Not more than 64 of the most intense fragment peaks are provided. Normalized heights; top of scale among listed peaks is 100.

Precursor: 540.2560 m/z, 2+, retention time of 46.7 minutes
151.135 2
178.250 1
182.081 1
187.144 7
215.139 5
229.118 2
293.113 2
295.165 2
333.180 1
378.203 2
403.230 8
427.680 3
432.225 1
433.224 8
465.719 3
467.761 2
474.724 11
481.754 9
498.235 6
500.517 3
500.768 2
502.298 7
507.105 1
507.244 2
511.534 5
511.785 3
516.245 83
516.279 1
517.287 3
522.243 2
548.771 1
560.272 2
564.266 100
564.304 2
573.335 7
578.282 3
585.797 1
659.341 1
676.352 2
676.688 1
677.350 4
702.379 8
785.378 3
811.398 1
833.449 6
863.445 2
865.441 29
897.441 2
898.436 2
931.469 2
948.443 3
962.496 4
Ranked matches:
1. APPSYPPTSY - probable
Mods: none
Bonds covered: 3 of 9
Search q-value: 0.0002
Observed mass: 1078.497 Da
Order taken from the database: A1-Y5, P6-T8
Peaks accounted for: [(182.081, "y1"), (498.235, "b5-H2O"), (516.245, "b5"), (564.266, "y5"), (811.398, "b8"), (898.436, "b9")]

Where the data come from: Sample species: Homo sapiens. Sample conditions: material: CD34-enriched hematopoietic progenitor cells from mobilized blood; clinical group: benign (no hematological malignancy); extract: HLA class I peptides (W6/32 immunoaffinity); method: nano-LC-MS/MS, Orbitrap Fusion Lumos, CID, positive. The workflow contained no protease digestion step. Fragmentation | CID.